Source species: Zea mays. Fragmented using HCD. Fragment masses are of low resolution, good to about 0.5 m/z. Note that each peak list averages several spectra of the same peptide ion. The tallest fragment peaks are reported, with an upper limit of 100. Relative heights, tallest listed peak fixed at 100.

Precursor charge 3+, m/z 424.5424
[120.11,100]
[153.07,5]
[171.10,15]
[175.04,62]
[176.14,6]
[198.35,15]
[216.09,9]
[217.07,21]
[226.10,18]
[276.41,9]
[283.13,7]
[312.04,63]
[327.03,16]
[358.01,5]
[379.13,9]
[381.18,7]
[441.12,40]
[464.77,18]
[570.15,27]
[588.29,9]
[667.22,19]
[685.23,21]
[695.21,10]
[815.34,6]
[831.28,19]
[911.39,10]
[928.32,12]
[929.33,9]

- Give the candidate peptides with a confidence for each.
    KNTPFNEEHR - high

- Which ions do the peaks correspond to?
  y1 at 175.04; y2 at 312.04; y4 at 570.15; y7 at 928.32; y7++ at 464.77; b5 at 588.29; y5-NH3 at 667.22; b2-NH3 at 226.10; b3-NH3 at 327.03; b6-NH3 at 685.23; y3 or b4 at 441.12; y6 or b7 at 831.28; imm. F at 120.11; y7 13C at 929.33

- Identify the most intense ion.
  m/z 120.11 corresponds to imm. F, i.e. the immonium ion of phenylalanine.